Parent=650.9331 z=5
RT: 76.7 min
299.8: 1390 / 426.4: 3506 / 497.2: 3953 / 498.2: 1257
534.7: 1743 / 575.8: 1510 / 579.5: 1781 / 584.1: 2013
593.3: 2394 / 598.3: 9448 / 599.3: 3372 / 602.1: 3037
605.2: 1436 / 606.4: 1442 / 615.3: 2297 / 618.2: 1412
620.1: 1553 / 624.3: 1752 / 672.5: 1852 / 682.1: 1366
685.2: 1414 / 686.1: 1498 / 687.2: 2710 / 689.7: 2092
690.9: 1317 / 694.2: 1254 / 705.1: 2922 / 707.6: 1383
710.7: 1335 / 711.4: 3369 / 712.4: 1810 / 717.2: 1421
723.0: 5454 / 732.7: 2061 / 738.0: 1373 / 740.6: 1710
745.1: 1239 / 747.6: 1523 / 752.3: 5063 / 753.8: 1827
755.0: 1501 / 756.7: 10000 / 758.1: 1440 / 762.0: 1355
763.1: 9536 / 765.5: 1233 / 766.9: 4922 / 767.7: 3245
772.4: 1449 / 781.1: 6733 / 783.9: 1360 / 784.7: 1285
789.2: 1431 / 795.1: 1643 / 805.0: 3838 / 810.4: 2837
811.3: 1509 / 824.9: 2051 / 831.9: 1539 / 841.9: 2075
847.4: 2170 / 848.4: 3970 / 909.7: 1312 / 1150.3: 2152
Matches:
1. DIAQKSKAEAESLYQSKYEELQITAGRHG | good
PTMs: none; Molecular formula: C140H224N40O49; Monoisotopic mass: 3249.6266 Da; Precursor error: +0.8 ppm; Share of listed intensity explained: 23%; Bond coverage: 7 of 28; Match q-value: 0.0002; Neutral mass: 3249.629 Da
Ion assignments: y6 at 598.3; y5 at 497.2; b21+++ at 805.0; y4 at 426.4; y6 isotope at 599.3; y7 at 711.4; b20++ at 1150.3; y7 isotope at 712.4; y14++ at 795.1; b15++ at 831.9; y6++ at 299.8; y5 isotope at 498.2

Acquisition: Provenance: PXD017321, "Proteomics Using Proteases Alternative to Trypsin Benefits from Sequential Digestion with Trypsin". The sample derives from Schizosaccharomyces pombe OY26. Experimental condition: strain: oy26; material: whole cell lysate; extract: in-gel digest with AspN. The proteins were cleaved with Asp-N. Setup: LTQ Orbitrap Elite, CID. Fragment tolerance: 0.5 m/z.